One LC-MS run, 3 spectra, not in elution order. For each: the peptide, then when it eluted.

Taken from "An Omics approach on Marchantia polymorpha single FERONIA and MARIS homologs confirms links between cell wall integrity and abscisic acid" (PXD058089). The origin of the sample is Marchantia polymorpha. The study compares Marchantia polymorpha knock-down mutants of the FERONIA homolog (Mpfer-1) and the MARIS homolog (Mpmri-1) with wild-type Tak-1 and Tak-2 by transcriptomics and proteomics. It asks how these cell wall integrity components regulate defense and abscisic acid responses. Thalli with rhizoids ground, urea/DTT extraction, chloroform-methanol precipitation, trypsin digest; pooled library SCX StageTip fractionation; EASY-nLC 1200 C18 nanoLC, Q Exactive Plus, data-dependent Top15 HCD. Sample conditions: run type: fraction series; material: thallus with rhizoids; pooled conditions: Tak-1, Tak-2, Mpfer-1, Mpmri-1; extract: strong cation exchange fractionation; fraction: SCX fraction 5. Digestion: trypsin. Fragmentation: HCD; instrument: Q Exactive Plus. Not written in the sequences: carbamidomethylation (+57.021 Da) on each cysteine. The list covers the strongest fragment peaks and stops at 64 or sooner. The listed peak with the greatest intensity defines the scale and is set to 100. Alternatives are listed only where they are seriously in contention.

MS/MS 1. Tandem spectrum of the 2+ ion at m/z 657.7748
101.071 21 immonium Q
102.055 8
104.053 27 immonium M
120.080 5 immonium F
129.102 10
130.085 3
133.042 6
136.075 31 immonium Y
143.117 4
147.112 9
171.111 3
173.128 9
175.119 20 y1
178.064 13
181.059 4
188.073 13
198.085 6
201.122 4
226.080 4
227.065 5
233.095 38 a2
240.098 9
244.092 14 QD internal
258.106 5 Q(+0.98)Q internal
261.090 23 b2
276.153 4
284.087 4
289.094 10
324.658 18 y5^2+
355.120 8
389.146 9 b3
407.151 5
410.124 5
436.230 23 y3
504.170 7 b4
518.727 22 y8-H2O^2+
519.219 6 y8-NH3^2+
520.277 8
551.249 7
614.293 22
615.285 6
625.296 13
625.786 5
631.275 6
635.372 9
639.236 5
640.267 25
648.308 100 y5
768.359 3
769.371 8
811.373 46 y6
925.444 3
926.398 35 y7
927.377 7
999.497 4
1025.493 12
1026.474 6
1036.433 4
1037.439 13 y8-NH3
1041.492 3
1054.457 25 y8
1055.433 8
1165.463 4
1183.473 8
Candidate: MQ(+0.98)QDYPDNFR
Probability correct: 98%
Recorded at 49.0 min

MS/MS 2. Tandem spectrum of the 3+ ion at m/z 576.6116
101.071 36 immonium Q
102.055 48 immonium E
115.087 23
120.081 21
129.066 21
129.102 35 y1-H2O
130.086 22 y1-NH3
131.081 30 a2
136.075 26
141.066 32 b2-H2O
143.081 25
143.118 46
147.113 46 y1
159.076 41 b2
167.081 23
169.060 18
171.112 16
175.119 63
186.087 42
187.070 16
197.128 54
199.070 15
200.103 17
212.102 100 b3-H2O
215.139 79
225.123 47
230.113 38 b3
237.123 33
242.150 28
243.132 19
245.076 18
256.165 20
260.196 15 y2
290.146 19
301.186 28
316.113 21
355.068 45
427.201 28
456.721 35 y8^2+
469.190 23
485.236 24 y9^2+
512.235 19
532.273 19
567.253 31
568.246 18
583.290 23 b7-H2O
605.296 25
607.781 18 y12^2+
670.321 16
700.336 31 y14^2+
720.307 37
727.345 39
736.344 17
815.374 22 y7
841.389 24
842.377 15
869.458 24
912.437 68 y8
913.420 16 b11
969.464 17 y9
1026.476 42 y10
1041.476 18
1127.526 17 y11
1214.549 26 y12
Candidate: ASAVGQSTGGPDSSEHLK
Probability correct: 99%
Recorded at 25.9 min

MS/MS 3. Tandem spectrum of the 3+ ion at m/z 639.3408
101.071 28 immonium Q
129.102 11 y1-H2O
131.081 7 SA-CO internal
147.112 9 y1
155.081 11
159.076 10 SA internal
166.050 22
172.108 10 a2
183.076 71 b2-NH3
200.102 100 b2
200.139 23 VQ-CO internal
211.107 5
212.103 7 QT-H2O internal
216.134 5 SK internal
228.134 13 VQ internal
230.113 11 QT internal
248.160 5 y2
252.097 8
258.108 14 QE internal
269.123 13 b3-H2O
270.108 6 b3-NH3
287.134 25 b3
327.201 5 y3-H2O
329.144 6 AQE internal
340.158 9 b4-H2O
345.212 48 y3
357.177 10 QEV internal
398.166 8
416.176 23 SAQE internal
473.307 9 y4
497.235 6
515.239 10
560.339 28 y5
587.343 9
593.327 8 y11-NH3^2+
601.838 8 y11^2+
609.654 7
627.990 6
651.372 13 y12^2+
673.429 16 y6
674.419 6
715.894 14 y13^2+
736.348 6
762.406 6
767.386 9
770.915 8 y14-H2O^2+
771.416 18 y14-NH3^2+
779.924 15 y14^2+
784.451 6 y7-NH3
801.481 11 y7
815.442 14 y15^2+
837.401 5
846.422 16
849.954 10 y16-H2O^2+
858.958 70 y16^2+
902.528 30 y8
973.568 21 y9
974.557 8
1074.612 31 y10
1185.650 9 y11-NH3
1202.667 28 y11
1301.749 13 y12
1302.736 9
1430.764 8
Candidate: AQSAQEVQTATQISKPTK
Probability correct: 99%
Recorded at 37.2 min